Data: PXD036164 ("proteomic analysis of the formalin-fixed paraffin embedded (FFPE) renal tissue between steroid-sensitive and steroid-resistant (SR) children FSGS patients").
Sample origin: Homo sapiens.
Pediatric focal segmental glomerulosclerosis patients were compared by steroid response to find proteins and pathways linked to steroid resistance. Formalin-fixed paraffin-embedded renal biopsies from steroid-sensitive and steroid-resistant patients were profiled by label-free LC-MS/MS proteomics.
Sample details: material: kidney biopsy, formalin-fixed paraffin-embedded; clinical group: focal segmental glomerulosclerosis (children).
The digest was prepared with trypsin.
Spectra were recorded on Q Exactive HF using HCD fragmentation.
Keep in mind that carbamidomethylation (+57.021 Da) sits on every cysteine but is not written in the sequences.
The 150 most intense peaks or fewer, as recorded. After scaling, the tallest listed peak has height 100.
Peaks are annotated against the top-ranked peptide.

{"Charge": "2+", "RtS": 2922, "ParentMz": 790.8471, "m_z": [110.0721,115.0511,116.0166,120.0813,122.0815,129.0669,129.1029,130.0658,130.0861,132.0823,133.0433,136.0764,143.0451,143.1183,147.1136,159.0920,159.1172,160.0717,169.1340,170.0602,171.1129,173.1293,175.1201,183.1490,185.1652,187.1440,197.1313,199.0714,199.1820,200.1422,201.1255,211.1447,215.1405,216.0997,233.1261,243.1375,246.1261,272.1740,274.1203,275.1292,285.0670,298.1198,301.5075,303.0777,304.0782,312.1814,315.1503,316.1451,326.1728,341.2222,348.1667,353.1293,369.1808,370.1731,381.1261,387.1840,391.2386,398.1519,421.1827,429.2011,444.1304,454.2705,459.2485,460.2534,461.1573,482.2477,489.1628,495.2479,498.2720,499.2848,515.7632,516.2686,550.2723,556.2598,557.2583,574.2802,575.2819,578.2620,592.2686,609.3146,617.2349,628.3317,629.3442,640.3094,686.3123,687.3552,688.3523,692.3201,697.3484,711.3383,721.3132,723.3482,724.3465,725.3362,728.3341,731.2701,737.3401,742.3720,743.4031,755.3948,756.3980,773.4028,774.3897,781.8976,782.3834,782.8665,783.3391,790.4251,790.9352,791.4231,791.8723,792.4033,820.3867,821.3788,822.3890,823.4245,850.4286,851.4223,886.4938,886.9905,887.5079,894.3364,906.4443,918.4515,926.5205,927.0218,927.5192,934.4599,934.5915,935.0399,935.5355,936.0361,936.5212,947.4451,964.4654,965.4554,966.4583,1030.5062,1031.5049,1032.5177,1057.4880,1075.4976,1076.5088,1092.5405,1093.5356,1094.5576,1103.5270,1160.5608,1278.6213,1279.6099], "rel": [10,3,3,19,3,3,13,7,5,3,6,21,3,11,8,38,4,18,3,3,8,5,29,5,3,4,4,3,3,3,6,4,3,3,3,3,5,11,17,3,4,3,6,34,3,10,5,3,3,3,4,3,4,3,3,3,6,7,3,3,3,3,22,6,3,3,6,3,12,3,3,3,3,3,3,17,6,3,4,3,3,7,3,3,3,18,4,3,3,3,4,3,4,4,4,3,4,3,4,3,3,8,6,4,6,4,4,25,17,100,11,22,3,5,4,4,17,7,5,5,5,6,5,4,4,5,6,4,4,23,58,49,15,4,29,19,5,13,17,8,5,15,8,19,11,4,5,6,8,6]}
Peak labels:
- 175.12: y1
- 312.18: y2
- 459.25: y3
- 574.28: y4
- 687.36: y5
- 850.43: y6
- 964.47: y7
- 1092.54: y8
- 1278.62: y9
- 143.05: b1
- 303.08: b2
- 489.16: b3
- 731.27: b5
- 894.34: b6
- 556.26: y4-H2O
- 557.26: y4-NH3
- 947.45: y7-NH3
- 1075.50: y8-NH3
- 285.07: b2-H2O
- 115.05: a1
- 461.16: a3
- 110.07: imm. H
- 120.08: imm. F
- 133.04: imm. C(cam)
- 136.08: imm. Y
- 159.09: imm. W
- 304.08: b2 M+1
- 460.25: y3 M+1
- 575.28: y4 M+1
- 688.35: y5 M+1
- 1076.51: y8-NH3 M+1
- 1093.54: y8 M+1
Possible peptides:
- [Formyl]-NCWQNYLDFHR (confidence 90%)
Modifications: formylation on the N-terminus
Precursor error: +10.7 ppm
Bond coverage: 10 of 10
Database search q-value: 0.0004
Taxon: Homo sapiens